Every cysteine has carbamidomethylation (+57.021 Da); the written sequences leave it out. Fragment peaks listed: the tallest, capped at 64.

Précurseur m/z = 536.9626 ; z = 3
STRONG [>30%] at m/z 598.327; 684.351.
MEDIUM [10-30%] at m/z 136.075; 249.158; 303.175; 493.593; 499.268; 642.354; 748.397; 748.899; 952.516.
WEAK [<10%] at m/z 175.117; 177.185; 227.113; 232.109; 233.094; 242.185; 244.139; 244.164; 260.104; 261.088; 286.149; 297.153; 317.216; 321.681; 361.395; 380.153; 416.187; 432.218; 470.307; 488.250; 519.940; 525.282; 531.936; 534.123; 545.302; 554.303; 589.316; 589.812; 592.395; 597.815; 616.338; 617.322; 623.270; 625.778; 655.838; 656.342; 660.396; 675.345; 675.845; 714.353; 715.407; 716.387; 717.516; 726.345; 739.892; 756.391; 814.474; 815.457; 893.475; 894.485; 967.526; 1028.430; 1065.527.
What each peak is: 175.117 = y1+ | 303.175 = y2+ | 432.218 = y3+ | 545.302 = y4+ | 642.354 = y5+ | 321.681 = y5++ | 756.391 = y6+ | 952.516 = y8+ | 598.327 = y10++ | 655.838 = y11++ | 684.351 = y12++ | 748.397 = y13++ | 499.268 = y13+++ | 242.185 = b2+ | 967.526 = b9+ | 286.149 = y2-NH3+ | 589.316 = y10-H2O++ | 589.812 = y10-NH3++ | 675.345 = y12-H2O++ | 739.892 = y13-NH3++ | 244.139 = internal-SR | 416.187 = internal-GDSR | 656.342 = y11++ M+1 | 675.845 = y12-H2O++ M+1 | 748.899 = y13++ M+1
Ranking: {"LKGDSRPVNPLEQR": "99%"}
Calculated monoisotopic mass: 1607.8744 Da | Precursor error: -5.2 ppm | Intensity explained: 71% | Precursor neutral mass: 1607.866 Da

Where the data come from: The proteins underwent trypsin digestion. Instrument and fragmentation method: Orbitrap Fusion Lumos, HCD.